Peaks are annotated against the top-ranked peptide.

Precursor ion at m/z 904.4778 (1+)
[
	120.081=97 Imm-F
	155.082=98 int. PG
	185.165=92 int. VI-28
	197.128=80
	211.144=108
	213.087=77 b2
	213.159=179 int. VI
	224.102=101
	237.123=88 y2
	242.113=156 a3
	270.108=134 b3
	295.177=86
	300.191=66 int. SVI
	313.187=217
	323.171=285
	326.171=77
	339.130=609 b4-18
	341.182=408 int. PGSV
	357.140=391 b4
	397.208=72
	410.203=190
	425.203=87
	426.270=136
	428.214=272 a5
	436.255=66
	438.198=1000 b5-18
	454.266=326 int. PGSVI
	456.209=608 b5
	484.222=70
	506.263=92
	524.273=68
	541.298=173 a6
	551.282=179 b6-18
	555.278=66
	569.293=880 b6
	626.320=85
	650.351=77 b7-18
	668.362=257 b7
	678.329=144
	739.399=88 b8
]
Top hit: DPGSVIVAF
Match probability: 99%
Modified residues: none | Formula: C42H65N9O13 | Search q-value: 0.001

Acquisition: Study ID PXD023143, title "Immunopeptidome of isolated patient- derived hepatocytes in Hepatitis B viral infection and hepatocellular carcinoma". Biological source: Homo sapiens. Recorded for this sample: extract: HLA-I bound peptides (immunoprecipitation). The peptides under study were measured in the absence of a protease digestion step. MS2 spectra: HCD, acquired on Orbitrap Fusion Lumos.